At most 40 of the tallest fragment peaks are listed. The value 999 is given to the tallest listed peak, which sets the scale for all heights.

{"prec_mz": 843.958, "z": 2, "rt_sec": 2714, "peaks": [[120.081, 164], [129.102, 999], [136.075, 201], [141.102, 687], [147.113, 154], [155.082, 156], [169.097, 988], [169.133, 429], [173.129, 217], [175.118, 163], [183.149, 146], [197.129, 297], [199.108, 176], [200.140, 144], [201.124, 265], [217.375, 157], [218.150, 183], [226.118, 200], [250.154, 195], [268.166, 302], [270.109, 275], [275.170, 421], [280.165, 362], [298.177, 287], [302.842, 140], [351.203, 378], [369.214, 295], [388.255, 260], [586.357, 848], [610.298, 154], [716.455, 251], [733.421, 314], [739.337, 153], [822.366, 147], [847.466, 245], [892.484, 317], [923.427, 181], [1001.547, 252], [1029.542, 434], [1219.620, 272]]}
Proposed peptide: APVTVDEKNFPTLGAK (confidence 0.99)
Formula: C76H123N19O24
Calculated monoisotopic mass: 1685.8988 Da
Matched intensity: 71%
Bond coverage: 11 of 15
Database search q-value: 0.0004
Order not fixed by the main ion series: A1-P2, D6-K8, P11-T12
Peak identities:
Imm-F	120.081
y1-H2O+	129.102
a2+	141.102
y1+	147.113
b2+	169.097
int PV-CO	169.133
int PV	197.129
int PT	199.108
y2-H2O+	200.140
y2-NH3+	201.124
y2+	218.150
b3-H2O+	250.154
b3+	268.166
y3+	275.170
int PVT-H2O	280.165
int PVT	298.177
b4-H2O+	351.203
b4+	369.214
y4+	388.255
y6+	586.357
y7+	733.421
y8+	847.466
y11+	1219.620

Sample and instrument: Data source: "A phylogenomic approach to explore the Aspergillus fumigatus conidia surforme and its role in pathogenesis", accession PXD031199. The peptides come from proteins digested with trypsin. For these measurements the instrument was Q Exactive HF.